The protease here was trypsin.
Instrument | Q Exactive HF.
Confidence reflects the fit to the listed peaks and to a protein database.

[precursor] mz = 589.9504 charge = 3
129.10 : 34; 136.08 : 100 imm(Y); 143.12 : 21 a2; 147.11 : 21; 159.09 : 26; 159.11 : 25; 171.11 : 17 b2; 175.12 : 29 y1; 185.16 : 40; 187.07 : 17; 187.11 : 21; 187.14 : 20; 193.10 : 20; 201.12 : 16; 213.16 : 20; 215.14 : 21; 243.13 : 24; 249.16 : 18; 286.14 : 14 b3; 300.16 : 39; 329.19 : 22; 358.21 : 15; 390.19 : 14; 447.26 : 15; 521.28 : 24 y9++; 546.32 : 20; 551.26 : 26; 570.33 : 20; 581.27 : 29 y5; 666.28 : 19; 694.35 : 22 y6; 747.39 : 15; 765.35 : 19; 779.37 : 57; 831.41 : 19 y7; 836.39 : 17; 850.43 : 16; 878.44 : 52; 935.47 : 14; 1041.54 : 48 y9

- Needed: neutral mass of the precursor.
  1766.829 Da, i.e. (m/z − 1.00728) × 3.

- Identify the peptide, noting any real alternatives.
  1. LGDDYYPLHLGAYDR, probability 99%

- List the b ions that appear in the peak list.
  b2 and b3.